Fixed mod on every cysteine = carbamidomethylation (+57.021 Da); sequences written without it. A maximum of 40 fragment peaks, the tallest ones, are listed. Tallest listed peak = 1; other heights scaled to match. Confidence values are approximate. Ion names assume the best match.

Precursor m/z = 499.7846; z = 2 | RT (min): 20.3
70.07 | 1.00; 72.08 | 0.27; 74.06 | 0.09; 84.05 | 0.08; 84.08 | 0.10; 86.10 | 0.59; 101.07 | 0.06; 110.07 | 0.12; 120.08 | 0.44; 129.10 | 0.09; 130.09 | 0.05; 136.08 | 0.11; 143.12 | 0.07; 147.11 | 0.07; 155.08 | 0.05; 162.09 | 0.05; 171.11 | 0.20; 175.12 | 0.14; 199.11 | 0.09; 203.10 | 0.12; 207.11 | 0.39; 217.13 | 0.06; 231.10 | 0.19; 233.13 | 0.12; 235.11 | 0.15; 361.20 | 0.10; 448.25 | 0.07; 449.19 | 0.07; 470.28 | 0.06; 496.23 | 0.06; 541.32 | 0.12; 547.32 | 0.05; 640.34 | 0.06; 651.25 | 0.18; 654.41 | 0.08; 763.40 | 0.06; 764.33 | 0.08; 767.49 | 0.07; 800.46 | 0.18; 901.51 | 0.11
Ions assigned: Imm-P 70.07; Imm-V 72.08; Imm-T 74.06; Imm-L/I 86.10; int GP 155.08; a2+ 171.11; y1+ 175.12; b2+ 199.11; y8+ 800.46; y9+ 901.51
Match: PTGPTSIVAR - unlikely, 35%

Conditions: The proteins were cleaved with trypsin. Fragmentation: HCD.